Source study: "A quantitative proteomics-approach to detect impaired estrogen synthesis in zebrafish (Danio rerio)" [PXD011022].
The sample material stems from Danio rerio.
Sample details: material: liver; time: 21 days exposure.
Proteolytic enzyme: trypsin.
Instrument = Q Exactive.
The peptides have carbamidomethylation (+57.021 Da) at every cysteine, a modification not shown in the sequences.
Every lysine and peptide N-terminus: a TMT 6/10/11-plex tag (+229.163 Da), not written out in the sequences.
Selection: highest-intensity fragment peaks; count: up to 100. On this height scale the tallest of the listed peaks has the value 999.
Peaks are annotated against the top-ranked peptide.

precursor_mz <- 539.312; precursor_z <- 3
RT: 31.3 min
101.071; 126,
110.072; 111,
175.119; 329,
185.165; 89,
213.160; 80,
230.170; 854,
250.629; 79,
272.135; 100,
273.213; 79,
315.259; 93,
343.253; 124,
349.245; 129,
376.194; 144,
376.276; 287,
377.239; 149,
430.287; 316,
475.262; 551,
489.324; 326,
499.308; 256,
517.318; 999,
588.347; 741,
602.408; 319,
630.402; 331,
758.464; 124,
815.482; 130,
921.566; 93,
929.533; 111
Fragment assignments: 175.119 [y1+]; 376.194 [y3+]; 475.262 [y4+]; 588.347 [y5+]; 343.253 [b1+]; 430.287 [b2+]; 517.318 [b3+]; 630.402 [b4+]; 758.464 [b5+]; 815.482 [b6+]; 929.533 [b7+]; 272.135 [y2-NH3+]; 499.308 [b3-H2O+]; 315.259 [a1+]; 489.324 [a3+]; 602.408 [a4+]; 185.165 [VI-CO internal]; 213.160 [VI internal]; 101.071 [imm. Q]; 230.170 [whole tag]
Likeliest peptide: ISSIQGNVIVSNR 0.99
Modifications: only the fixed ones
Monoisotopic mass: 1614.9256 Da
Matched intensity: 87%
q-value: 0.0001
Protein match: Claudin (cldn15la, B8JLG4)
Position in protein: 31-43
Organism: Danio rerio
Observed mass: 1614.914 Da
Order not shown by the fragments: S11-N12